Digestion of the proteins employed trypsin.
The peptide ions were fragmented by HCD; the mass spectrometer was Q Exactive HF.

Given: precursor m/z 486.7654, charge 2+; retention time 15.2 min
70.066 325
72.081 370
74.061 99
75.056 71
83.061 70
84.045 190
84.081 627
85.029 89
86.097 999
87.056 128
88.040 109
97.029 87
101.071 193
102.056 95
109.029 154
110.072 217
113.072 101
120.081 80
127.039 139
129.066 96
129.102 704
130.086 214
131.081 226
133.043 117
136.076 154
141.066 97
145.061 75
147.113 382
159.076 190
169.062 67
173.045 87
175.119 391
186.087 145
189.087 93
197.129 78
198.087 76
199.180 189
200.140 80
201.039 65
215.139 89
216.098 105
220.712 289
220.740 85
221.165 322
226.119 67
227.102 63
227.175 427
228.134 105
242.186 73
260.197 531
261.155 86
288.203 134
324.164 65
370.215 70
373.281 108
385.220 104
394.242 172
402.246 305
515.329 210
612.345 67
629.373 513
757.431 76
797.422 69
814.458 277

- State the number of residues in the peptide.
  Length: 9 residues.

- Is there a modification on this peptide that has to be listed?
  Nope.

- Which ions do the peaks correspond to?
  y(1) +R 175.12 | y(2) +L 288.20 | y(3) +N 402.25 | y(4) +L 515.33 | y(5) +N 629.37 | y(6) +Q 757.43 | y(7) +G 814.46 | b(2) +AS 159.08 | b(3) +G 216.10 | y(3)-NH3 385.22 | y(5)-NH3 612.35 | y(7)-NH3 797.42 | b(2)-H2O 141.07 | b(3)-H2O 198.09 | a(2) 131.08 | imm Q-NH3 84.05 | imm L/I 86.10 | imm N 87.06 | imm Q 101.07

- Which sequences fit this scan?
  ASGQNLNLR
ID confidence: confident
Not ruled out: none

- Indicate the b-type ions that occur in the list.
  b2 and b3.

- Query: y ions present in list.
  y1, y2, y3, y4, y5, y6 and y7.

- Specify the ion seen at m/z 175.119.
  mz=175.119; ion=y(1); description=the last residue (R), charge 1+